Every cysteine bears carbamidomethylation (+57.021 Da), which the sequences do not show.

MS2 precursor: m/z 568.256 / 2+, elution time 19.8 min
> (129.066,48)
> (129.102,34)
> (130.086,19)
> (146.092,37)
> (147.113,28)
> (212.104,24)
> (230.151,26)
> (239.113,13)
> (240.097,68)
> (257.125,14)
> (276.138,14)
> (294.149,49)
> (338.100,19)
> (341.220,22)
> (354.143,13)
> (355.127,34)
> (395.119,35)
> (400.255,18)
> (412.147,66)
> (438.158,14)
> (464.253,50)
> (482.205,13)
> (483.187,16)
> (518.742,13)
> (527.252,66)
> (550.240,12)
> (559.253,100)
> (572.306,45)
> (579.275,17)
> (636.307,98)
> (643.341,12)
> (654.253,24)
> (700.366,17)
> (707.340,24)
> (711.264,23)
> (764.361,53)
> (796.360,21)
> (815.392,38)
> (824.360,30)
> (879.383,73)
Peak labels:
- 147.11: y1
- 294.15: y2
- 464.25: y4
- 579.28: y5
- 636.31: y6
- 707.34: y7
- 764.36: y8
- 879.38: y9
- 257.13: b2
- 129.10: y1-H2O
- 130.09: y1-NH3
- 230.15: y2-CH4SO
- 276.14: y2-H2O
- 400.26: y4-CH4SO
- 572.31: y6-CH4SO
- 643.34: y7-CH4SO
- 700.37: y8-CH4SO
- 815.39: y9-CH4SO
- 239.11: b2-H2O
- 240.10: b2-NH3
- 354.14: b3-H2O
- 355.13: b3-NH3
- 412.15: b4-NH3
- 482.21: b5-H2O
- 483.19: b5-NH3
- 654.25: b7-H2O
- 711.26: b8-H2O
- 824.36: b9-H2O
- 559.25: precursor-H2O(2+)
- 129.07: int(GA)
Proposed sequence: QQDGAGDGIM[Oxidation]K (almost certain, 99%)
Modified residues: oxidation on M10
Molecular formula: C44H74N14O19S
Calculated monoisotopic mass: 1134.4975 Da
Share of listed intensity explained: 80%
Bond coverage: 8 of 10
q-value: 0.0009
From protein: RRM domain-containing protein (RvY_05521-1, A0A1D1V0W3)
Measured neutral mass: 1134.497 Da

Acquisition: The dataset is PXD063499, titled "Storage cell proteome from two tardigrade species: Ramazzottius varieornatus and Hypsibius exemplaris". The study's record names Ramazzottius varieornatus and Hypsibius exemplaris. Conditions of this sample: material: storage cells; treatment: starved 48 h. The protease here was trypsin. The instrument was Orbitrap Exploris 480, and the fragmentation method was HCD.